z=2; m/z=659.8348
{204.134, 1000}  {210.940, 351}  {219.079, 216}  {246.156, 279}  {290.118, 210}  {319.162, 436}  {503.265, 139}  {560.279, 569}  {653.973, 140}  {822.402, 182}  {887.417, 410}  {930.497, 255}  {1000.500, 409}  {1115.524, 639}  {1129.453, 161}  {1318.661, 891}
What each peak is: 204.134 [y2], 319.162 [y3], 887.417 [b8], 1000.500 [b9], 1115.524 [b10], 1318.661 [parent]
Possible peptides:
1. DSDRQTLAIDGK: 0.90
Chemical formula: C53H91N17O22 | Calculated monoisotopic mass: 1317.6525 Da | Precursor mass error: +2.0 ppm | Neutral mass: 1317.655 Da | Residues whose order the peaks leave open: D1-A8, G11-K12

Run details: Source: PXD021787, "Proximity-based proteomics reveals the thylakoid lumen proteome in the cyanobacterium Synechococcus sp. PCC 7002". Species listed for the study: Synechococcus sp. and Picosynechococcus sp. PCC 7002. Sample conditions: strain: PCC 7002; material: cells; medium: A+ medium, 37 °C, continuous light; treatment: biotin-phenol 2.5 mM 30 min then H2O2 10 mM 1 min (APEX2 labelling); extract: streptavidin enrichment of biotinylated proteins, on-bead trypsin digest. Proteins were digested with trypsin. The measurements were made on Q Exactive HF-X. Fragment m/z values are singly charged equivalents where a charge could be assigned, and as recorded otherwise.